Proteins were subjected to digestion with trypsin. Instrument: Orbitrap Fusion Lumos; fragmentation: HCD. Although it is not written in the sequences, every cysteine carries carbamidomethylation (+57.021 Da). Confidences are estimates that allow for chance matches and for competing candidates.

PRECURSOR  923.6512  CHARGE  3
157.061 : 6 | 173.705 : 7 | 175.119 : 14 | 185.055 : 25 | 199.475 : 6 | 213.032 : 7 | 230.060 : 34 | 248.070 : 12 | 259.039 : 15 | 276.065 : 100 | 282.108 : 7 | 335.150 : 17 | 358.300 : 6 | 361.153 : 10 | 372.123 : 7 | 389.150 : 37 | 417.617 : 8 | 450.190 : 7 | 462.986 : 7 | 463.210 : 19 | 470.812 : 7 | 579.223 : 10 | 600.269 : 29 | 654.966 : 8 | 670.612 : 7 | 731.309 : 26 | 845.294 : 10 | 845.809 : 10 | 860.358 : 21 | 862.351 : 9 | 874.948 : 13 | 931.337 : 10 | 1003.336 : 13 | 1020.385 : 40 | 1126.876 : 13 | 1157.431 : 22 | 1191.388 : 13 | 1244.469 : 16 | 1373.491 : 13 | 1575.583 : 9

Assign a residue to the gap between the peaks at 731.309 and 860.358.
The gap equals 129.049 and corresponds to glutamate (E), which has a residue mass of 129.043.

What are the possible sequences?
CDLEDDCGDNSDESHCEMHQCR
Confidence in the match: 99%

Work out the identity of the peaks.
175.119 is y1, 335.150 is y2, 463.210 is y3, 600.269 is y4, 731.309 is y5, 860.358 is y6, 1020.385 is y7, 1157.431 is y8, 579.223 is y8^2+, 1244.469 is y9, 1575.583 is y12, 931.337 is y15^2+, 276.065 is b2, 389.150 is b3, 248.070 is a2, 361.153 is a3

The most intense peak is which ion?
m/z 276.065 is assigned as b2, that is, the first 2 residues (CD), charge 1+.

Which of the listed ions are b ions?
b2 and b3.

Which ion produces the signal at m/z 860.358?
The peak at m/z 860.358 is assigned to y6, which represents the last 6 residues (EMHQCR), charge 1+.

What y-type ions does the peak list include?
y1, y2, y3, y4, y5, y6, y7, y8, y9, y12 and y15.